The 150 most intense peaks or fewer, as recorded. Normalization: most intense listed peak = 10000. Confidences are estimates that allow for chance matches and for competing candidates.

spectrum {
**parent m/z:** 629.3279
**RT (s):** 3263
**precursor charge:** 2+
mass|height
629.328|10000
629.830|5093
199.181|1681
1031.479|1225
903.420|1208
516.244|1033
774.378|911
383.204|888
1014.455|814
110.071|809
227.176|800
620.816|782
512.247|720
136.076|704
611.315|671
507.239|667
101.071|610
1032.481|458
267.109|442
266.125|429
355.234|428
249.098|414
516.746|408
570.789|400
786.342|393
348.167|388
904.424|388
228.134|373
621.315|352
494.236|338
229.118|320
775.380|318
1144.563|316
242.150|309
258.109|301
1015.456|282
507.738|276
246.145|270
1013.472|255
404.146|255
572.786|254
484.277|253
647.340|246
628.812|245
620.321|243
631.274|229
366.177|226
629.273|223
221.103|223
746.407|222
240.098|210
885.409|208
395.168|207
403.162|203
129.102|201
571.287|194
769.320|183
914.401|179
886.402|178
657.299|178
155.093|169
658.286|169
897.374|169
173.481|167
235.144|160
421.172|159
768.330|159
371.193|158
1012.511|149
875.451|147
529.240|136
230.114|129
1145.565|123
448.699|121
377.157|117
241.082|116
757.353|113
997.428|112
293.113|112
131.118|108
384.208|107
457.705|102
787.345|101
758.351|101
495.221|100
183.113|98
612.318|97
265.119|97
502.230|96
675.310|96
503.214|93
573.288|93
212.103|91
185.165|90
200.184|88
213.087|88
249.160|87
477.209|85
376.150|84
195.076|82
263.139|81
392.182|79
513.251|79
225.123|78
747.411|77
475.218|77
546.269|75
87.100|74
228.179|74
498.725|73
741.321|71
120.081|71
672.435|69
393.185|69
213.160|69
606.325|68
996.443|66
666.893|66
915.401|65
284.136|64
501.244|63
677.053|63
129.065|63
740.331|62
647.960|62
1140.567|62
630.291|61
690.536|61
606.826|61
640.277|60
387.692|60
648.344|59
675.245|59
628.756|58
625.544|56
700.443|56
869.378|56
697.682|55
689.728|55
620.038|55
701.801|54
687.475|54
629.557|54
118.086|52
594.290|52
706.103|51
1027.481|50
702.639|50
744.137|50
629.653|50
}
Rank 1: ILQEYVEHQV
Match confidence: high, 99%
Modifications: none
Precursor error: +0.9 ppm
Share of listed intensity explained: 84%
Bonds covered: 9 of 9
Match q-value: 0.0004
From protein: Asparagine synthetase [glutamine-hydrolyzing] (ASNS, P08243)
Location: 484-493
Protein's organism: Homo sapiens
Order not shown by the fragments: none
What each peak is: 118.086 -> y1; 246.145 -> y2; 383.204 -> y3; 512.247 -> y4; 611.315 -> y5; 774.378 -> y6; 387.692 -> y6++; 903.420 -> y7; 1031.479 -> y8; 516.244 -> y8++; 1144.563 -> y9; 572.786 -> y9++; 227.176 -> b2; 355.234 -> b3; 484.277 -> b4; 647.340 -> b5; 746.407 -> b6; 875.451 -> b7; 1012.511 -> b8; 1140.567 -> b9; 570.789 -> b9++; 228.134 -> y2-H2O; 229.118 -> y2-NH3; 366.177 -> y3-NH3; 494.236 -> y4-H2O; 495.221 -> y4-NH3; 594.290 -> y5-NH3; 757.353 -> y6-NH3; 885.409 -> y7-H2O; 1013.472 -> y8-H2O; 1014.455 -> y8-NH3; 507.239 -> y8-H2O++; 199.181 -> a2; 620.321 -> prec-H2O++; 620.816 -> prec-NH3++; 629.328 -> prec++; 230.114 -> int(QE-CO); 235.144 -> int(YV-CO); 240.098 -> int(QE-H2O); 242.150 -> int(LQ); 249.098 -> int(EH-H2O); 258.109 -> int(QE); 263.139 -> int(YV); 265.119 -> int(EY-CO); 266.125 -> int(HQ); 267.109 -> int(EH); 293.113 -> int(EY); 371.193 -> int(LQE); 377.157 -> int(EHQ-H2O); 392.182 -> int(EYV); 395.168 -> int(EHQ); 403.162 -> int(QEY-H2O); 421.172 -> int(QEY); 529.240 -> int(YVEH); 101.071 -> Imm-Q; 110.071 -> Imm-H; 136.076 -> Imm-Y; 200.184 -> a2 isotope; 228.179 -> b2 isotope; 384.208 -> y3 isotope; 507.738 -> y8-H2O++ isotope; 513.251 -> y4 isotope; 516.746 -> y8++ isotope; 571.287 -> b9++ isotope; 573.288 -> y9++ isotope; 612.318 -> y5 isotope; 621.315 -> prec-NH3++ isotope; 629.830 -> prec++ isotope; 648.344 -> b5 isotope; 747.411 -> b6 isotope; 758.351 -> y6-NH3 isotope; 775.380 -> y6 isotope; 904.424 -> y7 isotope; 1015.456 -> y8-NH3 isotope; 1032.481 -> y8 isotope; 1145.565 -> y9 isotope

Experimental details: Sample from Homo sapiens. Experimental condition: run type: fraction series; strain: SK-N-MC expressing HLA-A*02:01; material: cells; health: Ewing sarcoma; treatment: interferon gamma; dose: 100 IU/mL; time: 24 h; extract: HLA class I peptides (bb7.2 immunoprecipitation); fraction: 7. The analysis was done without digesting the sample with a protease. The instrument in this experiment was Orbitrap Fusion; ions were fragmented by HCD.